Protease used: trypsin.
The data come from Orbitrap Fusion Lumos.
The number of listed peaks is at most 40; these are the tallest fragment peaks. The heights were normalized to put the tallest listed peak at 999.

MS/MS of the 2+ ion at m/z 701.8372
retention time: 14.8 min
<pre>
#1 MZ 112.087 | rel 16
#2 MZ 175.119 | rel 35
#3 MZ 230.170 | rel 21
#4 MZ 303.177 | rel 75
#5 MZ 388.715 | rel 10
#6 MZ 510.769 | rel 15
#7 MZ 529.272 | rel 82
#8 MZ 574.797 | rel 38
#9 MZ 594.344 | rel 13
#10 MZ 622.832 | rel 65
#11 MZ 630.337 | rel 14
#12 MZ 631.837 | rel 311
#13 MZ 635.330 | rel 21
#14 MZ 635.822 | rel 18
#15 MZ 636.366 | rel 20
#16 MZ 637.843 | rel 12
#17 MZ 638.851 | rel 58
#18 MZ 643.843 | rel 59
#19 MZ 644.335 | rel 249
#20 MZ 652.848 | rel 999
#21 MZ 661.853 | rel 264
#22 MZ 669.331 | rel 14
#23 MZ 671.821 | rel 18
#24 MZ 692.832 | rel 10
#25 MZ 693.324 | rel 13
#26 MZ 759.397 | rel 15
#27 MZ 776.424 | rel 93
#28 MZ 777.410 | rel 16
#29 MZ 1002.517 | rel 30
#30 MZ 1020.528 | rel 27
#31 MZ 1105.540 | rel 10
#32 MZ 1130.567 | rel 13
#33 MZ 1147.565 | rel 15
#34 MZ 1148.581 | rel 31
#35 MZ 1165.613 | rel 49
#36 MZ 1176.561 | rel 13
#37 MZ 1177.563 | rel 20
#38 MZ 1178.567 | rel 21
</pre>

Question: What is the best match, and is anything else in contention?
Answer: [+229.1629]-SYRAS[+79.9663]PEQR [99%]

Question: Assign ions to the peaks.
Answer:
| m/z | ion |
|---|---|
| 112.087 | R-17 immonium |
| 175.119 | y(1) |
| 230.170 | cleaved tag |
| 303.177 | y(2) |
| 388.715 | b(5)-98(2+) |
| 529.272 | y(4) |
| 636.366 | b(3) |
| 652.848 | p-98(2+) |
| 669.331 | y(6)-98 |
| 692.832 | p-18(2+) |
| 693.324 | p-17(2+) |
| 776.424 | b(5)-98 |
| 1002.517 | b(7)-98 |
| 1130.567 | b(8)-98 |

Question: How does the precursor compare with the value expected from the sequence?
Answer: Computed m/z 701.8375, giving -0.5 ppm error.

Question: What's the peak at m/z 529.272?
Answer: m/z 529.272 is y(4): the last 4 residues (PEQR), charge 1+.

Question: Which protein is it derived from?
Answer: Dehydrogenase/reductase SDR family member 7C (Dhrs7c, Q8CHS7), residues 226 to 234.